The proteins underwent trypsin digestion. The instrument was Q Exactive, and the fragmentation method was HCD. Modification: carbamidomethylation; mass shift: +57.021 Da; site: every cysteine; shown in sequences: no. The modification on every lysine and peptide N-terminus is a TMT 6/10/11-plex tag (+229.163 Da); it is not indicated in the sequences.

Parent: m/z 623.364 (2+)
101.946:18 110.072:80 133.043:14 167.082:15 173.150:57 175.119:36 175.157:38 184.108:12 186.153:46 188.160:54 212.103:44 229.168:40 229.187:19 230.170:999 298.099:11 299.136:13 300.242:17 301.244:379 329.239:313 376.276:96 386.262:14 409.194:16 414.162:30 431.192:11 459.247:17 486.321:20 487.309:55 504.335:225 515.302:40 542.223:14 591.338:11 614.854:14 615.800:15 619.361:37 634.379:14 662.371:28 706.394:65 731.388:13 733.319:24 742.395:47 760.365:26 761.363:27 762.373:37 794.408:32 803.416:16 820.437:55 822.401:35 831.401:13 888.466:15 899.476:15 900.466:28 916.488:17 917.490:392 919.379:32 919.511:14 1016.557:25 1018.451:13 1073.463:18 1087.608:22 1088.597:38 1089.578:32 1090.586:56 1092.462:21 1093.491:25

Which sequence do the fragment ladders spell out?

Precursor (2+) at m/z 623.364: neutral mass 1244.713 Da.

Beginning at water plus a proton (19.018), read the y ions from the C-terminus:
y1 376.276: +357.258 = K(+229.16)
y2 504.335: +128.059 = Q
y3 619.361: +115.026 = D
y4 706.394: +87.033 = S
y5 820.437: +114.043 = N
y6 917.490: +97.053 = P
What remains between the final y ion and the whole peptide (MH+)? 328.23 = V with the terminal +229.16

The b-ion series, read from the N-terminus, with a start of 1.007 (one proton):
b1 329.239: +328.232 = V with the terminal +229.16
b(n) 742.395: +413.156 = an unresolved gap
Delta (MH+ - H2O - last b): 485.32 = maybe K(+229.16) + Q; order not shown

The peptide comes out as VPNSDQK, calculated mass 1244.713 Da.

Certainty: 99%
Peak assignments:
184.108: int PN-CO
212.103: int PN
230.170: whole tag
299.136: int PNS
301.244: a1
329.239: b1
376.276: y1
414.162: int PNSD
459.247: y6(2+)
486.321: y2-H2O
487.309: y2-NH3
504.335: y2
542.223: int PNSDQ
614.854: precursor-NH3(2+)
619.361: y3
706.394: y4
742.395: b5
803.416: y5-NH3
820.437: y5
899.476: y6-H2O
900.466: y6-NH3
917.490: y6